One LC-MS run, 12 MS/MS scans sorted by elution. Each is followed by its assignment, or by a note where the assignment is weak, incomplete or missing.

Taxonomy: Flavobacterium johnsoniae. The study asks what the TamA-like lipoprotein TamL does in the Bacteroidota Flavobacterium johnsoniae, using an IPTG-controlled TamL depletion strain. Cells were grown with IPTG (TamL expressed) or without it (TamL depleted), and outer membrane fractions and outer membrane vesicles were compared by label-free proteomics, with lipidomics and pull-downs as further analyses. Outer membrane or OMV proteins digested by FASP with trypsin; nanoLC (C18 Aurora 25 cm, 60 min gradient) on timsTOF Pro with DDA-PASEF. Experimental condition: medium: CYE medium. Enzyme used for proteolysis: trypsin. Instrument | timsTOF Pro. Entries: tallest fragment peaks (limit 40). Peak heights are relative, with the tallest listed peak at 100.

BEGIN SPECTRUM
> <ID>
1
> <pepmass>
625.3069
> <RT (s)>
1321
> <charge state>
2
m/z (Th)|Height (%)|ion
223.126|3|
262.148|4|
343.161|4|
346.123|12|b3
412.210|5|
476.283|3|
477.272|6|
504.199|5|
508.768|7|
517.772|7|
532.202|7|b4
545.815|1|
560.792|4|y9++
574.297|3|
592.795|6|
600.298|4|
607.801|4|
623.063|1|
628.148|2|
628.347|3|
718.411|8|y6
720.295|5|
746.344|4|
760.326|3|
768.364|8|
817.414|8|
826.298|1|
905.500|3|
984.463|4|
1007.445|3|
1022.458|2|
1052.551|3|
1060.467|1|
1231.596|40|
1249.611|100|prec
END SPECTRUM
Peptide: ESEWKNDLTK
How sure: good, 90%
Chemical formula: C54H84N14O20; Precursor mass error: +0.5 ppm; Matched intensity: 46%; Bonds covered: 3 of 9; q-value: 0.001; Residues the ladder does not order: S2-E3, K5-K10

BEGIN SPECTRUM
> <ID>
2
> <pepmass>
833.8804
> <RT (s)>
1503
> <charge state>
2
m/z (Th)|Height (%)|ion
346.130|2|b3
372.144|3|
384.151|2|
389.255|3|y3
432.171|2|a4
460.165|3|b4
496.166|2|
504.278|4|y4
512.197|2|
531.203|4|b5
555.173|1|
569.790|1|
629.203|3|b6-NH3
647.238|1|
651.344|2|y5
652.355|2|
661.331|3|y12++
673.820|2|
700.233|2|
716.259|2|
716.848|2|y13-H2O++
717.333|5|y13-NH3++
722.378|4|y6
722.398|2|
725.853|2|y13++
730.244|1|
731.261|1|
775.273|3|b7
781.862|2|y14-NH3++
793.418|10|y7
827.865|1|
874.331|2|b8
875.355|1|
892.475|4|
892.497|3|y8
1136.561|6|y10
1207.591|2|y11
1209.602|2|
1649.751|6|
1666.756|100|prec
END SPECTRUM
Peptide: SEENADEVAAFDNKK
How sure: firm, 99%
Chemical formula: C69H107N19O29; Precursor mass error: -1.2 ppm; Matched intensity: 81%; Bonds covered: 10 of 14; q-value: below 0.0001; Residues the ladder does not order: S1-E2, D6-E7, N13-K15

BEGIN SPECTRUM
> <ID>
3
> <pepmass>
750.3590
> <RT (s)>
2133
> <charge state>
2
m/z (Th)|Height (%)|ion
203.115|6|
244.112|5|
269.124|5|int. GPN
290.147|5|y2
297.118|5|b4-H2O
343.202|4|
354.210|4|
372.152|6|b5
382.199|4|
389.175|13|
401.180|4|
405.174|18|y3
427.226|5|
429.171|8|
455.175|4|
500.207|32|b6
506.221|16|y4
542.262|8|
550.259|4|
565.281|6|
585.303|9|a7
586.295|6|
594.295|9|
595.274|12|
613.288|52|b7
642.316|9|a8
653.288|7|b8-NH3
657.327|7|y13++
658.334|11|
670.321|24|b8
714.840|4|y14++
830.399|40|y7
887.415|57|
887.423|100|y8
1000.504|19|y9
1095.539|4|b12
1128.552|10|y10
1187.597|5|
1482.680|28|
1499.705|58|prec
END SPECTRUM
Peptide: ADAGGQIGPNLTDDR
How sure: firm, 99%
Chemical formula: C60H98N20O25; Precursor mass error: +1.5 ppm; Matched intensity: 68%; Bonds covered: 9 of 14; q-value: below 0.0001; Taxon: Flavobacterium johnsoniae; Residues the ladder does not order: A3-G5, P9-L11, D14-R15

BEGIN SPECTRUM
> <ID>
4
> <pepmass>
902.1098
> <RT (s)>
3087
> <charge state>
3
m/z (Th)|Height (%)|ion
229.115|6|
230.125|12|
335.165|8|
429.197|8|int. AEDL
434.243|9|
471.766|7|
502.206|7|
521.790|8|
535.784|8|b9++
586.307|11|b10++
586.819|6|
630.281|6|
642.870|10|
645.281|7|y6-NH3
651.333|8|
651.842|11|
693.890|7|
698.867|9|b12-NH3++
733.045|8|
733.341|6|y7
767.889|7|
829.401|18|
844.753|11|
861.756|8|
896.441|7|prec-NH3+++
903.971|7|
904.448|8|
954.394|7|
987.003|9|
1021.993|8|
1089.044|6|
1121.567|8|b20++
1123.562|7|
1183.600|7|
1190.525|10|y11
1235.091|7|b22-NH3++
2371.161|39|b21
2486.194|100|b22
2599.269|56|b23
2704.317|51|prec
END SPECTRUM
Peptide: VKKEDELVETEITNQNTAQAEDLS
How sure: good, 90%
Chemical formula: C112H186N30O47; Precursor mass error: -0.4 ppm; Matched intensity: 60%; Bonds covered: 8 of 23; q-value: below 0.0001; Taxon: Flavobacterium johnsoniae; Residues the ladder does not order: V1-E9, E11-T13, N14-T17, A18-A20

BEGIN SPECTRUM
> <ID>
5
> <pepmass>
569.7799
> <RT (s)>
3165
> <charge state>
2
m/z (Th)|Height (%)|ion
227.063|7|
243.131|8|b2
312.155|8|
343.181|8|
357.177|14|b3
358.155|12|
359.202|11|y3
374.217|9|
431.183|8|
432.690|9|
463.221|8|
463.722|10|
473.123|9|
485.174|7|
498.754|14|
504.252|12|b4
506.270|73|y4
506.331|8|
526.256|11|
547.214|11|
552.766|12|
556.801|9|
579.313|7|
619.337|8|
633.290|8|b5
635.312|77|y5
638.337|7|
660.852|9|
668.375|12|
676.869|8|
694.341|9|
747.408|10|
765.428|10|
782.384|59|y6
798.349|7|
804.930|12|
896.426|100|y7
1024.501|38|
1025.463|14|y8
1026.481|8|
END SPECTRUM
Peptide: LENFEFSPR
How sure: firm, 99%
Chemical formula: C52H75N13O16; Precursor mass error: -0.2 ppm; Matched intensity: 55%; Bonds covered: 6 of 8; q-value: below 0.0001; Taxon: Flavobacterium johnsoniae; Residues the ladder does not order: S7-R9

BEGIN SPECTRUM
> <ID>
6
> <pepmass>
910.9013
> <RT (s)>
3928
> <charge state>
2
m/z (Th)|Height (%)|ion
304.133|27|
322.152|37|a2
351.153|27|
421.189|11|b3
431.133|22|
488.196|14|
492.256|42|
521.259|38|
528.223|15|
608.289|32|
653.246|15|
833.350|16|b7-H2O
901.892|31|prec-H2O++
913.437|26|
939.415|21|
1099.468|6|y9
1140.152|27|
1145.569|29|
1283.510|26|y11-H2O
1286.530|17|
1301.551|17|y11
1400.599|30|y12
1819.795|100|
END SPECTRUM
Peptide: YWAVSDESGNFEFNR
How sure: tentative, 60%
Next best: something else (tentative, 40%)

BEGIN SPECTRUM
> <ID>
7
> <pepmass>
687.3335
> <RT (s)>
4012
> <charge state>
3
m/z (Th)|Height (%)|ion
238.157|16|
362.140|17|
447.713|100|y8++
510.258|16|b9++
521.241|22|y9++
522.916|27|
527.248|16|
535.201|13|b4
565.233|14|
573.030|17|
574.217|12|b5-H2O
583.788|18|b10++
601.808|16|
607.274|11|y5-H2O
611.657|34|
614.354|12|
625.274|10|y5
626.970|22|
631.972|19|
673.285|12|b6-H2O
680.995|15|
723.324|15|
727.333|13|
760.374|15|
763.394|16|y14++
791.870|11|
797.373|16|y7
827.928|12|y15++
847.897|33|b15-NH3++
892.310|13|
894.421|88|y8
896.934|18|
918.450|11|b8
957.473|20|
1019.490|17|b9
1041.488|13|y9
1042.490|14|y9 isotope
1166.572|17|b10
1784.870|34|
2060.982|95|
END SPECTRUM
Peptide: FEEEGVKVTFPATFESDK
How sure: good, 90%
Chemical formula: C94H138N20O32; Precursor mass error: +0.0 ppm; Matched intensity: 50%; Bonds covered: 7 of 17; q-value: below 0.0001; Taxon: Flavobacterium johnsoniae; Residues the ladder does not order: F1-E3, G5-V8, A12-T13, F14-K18

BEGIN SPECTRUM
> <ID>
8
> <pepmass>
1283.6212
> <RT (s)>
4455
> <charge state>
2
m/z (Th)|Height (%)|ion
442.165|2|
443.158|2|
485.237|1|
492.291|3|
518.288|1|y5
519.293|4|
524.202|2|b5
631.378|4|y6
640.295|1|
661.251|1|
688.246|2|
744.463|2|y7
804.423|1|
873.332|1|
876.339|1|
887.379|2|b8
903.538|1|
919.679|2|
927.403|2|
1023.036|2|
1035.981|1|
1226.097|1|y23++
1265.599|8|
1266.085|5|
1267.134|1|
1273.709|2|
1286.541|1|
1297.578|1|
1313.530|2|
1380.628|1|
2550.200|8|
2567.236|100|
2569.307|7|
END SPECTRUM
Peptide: DGTSYYLSGSYLNNEGTIINSGLK
How sure: good, 90%
Chemical formula: C112H172N28O41; Precursor mass error: +1.7 ppm; Matched intensity: 7%; Bonds covered: 6 of 23; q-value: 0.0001; Taxon: Flavobacterium johnsoniae; Residues the ladder does not order: G2-Y5, Y6-S8, G9-T17, N20-K24

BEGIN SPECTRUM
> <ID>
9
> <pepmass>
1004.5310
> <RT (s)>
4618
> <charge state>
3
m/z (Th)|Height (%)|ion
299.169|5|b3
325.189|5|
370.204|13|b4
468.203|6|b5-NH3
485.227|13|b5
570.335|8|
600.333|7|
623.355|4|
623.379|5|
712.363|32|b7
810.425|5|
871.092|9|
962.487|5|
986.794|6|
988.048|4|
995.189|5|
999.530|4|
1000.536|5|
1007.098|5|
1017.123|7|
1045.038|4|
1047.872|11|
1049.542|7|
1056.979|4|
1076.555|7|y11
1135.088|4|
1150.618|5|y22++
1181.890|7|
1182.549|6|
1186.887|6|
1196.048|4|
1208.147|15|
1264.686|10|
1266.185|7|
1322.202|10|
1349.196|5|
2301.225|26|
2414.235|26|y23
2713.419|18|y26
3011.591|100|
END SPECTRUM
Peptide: NAIADLNPNDIETLTVLKGPNAAALYGSR
How sure: tentative, 60%
Next best: something else (tentative, 40%)

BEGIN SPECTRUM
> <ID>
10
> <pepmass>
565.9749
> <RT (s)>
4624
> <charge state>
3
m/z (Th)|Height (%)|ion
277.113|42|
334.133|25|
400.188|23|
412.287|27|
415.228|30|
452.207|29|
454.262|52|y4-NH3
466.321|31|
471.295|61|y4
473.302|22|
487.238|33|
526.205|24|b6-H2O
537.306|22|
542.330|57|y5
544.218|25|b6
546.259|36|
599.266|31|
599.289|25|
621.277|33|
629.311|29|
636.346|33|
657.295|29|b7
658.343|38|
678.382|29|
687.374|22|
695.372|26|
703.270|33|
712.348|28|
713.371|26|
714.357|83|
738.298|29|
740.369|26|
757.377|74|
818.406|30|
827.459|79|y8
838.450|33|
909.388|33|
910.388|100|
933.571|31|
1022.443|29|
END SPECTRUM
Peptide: AGDWGGLVILGDAPINK
How sure: good, 90%
Chemical formula: C77H122N20O23; Precursor mass error: +2.2 ppm; Matched intensity: 22%; Bonds covered: 5 of 16; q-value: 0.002; Taxon: Flavobacterium johnsoniae; Residues the ladder does not order: A1-G6, V8-I9, L10-D12, P14-K17

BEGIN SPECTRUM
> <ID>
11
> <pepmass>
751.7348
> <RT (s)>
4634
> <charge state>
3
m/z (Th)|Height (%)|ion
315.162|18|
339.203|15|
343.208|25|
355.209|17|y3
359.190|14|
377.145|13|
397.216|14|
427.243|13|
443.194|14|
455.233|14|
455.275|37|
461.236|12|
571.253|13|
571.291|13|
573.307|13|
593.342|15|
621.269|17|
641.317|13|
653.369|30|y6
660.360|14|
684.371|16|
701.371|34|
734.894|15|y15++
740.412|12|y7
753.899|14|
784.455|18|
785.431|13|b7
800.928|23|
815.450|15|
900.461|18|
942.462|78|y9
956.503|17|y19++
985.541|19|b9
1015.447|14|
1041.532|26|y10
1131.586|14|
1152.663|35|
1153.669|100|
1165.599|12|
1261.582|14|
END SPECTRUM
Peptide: VIEIAQMLSGAVVSDSALNHAK
How sure: good, 90%
Chemical formula: C97H165N27O32S; Precursor mass error: -0.4 ppm; Matched intensity: 27%; Bonds covered: 8 of 21; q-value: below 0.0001; Residues the ladder does not order: V1-E3, I4-M7, L8-S9, G10-V12, S14-D15, A17-N19, H20-K22

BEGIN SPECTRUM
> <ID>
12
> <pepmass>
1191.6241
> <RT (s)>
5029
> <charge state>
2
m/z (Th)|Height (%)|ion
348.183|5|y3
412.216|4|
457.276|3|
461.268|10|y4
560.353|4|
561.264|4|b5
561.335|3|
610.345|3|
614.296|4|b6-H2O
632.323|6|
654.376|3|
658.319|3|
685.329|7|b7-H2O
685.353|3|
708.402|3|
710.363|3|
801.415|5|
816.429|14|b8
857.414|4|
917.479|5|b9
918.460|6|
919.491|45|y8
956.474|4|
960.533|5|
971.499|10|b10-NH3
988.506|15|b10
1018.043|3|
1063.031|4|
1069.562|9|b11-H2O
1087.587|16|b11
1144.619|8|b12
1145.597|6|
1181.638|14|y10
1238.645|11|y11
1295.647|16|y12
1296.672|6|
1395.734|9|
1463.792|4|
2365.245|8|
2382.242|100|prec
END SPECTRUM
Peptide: MNTITAAITAVGGYVPDFVLSNK
How sure: good, 90%
Chemical formula: C107H172N26O33S; Precursor mass error: +1.5 ppm; Matched intensity: 74%; Bonds covered: 10 of 22; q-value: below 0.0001; Taxon: Flavobacterium johnsoniae; Residues the ladder does not order: M1-T5, A6-I8, Y14-V15, P16-V19, S21-K23